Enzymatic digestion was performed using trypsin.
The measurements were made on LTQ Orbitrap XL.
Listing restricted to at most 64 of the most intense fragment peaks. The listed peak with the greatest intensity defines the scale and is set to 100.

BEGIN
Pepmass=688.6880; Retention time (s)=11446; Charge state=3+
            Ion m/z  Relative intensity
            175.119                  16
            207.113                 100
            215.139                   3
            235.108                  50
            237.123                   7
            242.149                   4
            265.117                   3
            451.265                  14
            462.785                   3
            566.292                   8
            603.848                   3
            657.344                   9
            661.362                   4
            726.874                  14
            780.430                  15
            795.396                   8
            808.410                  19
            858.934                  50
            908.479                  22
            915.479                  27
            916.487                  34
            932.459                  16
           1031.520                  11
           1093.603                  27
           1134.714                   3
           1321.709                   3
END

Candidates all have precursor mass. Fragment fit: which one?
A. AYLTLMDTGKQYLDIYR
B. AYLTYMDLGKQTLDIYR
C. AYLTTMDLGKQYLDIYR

B, i.e. AYLTYMDLGKQTLDIYR. Matched b and y ions: 7 for A, 14 for B and 7 for C.

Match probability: 99%
Annotation:
175.119: y_1
207.113: a_2
215.139: internal LT
235.108: b_2
237.123: internal TY-CO
265.117: internal TY
451.265: y_3
566.292: y_4
603.848: y_10++
661.362: y_11++
726.874: y_12++
780.430: y_6
808.410: y_13++
858.934: y_14++
908.479: y_7
915.479: y_15++
1093.603: y_9
1321.709: y_11